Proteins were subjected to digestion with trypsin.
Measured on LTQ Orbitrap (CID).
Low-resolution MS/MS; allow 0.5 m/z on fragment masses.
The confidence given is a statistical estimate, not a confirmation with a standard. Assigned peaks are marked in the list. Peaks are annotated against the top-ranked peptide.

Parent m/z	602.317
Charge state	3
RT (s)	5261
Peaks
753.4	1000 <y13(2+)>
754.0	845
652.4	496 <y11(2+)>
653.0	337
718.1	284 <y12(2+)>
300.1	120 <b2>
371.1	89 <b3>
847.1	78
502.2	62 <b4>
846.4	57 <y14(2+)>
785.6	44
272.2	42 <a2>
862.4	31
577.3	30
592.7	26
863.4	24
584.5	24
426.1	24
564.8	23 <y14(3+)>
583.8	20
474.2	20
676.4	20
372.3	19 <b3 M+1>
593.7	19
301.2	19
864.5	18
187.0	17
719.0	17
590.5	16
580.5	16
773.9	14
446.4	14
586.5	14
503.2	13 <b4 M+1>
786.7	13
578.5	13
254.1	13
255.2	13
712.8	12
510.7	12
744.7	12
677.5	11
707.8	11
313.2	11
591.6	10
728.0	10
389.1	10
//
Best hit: IWAMPVSRPYMLNAR [90%]
Modifications: none
Calculated mass: 1803.9277 Da
Intensity explained: 55%
Bonds covered: 4 of 14
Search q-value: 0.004
Residues whose order the peaks leave open: P5-R15